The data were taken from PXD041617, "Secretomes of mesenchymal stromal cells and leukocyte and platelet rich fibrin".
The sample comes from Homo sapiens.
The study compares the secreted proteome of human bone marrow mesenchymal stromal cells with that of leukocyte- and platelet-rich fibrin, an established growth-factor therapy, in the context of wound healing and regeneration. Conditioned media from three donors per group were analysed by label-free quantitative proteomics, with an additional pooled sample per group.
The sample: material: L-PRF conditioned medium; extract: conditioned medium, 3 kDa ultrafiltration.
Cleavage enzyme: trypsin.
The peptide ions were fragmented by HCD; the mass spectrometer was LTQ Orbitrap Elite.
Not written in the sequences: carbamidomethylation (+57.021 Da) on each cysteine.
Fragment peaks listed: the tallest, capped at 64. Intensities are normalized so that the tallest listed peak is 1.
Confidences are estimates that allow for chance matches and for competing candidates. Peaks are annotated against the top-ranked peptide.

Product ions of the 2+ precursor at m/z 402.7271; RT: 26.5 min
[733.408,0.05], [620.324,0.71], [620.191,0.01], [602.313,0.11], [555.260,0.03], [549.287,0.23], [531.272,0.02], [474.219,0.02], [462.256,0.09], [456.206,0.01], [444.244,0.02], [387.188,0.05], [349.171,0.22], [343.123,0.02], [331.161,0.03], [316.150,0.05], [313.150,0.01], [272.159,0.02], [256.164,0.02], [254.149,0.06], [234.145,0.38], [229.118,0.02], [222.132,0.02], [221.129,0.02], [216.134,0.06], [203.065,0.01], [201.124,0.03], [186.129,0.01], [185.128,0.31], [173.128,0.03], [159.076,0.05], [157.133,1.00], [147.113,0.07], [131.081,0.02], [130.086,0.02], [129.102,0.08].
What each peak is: [(147.113, "y(1) +K"), (234.145, "y(2) +S"), (349.171, "y(3) +D"), (462.256, "y(4) +I"), (549.287, "y(5) +S"), (620.324, "y(6) +A"), (733.408, "y(7) +L"), (185.128, "b(2) +AL"), (256.164, "b(3) +A"), (129.102, "y(1)-H2O"), (130.086, "y(1)-NH3"), (216.134, "y(2)-H2O"), (331.161, "y(3)-H2O"), (444.244, "y(4)-H2O"), (531.272, "y(5)-H2O"), (602.313, "y(6)-H2O"), (157.133, "a(2)"), (131.081, "internal AS-CO"), (159.076, "internal AS"), (173.128, "internal SI-CO"), (201.124, "internal SI"), (203.065, "internal DS"), (229.118, "internal ID"), (254.149, "internal LAS-H2O"), (272.159, "internal LAS"), (316.150, "internal SID"), (387.188, "internal ASID"), (186.129, "b(2)+i")]
Putative IDs:
1. ALASIDSK [almost certain, 99%]
Modifications: none; Elemental formula: C34H61N9O13; Theoretical neutral mass: 803.4389 Da; Explained intensity: 96%; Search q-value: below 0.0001; Observed mass: 803.440 Da; Order taken from the database: none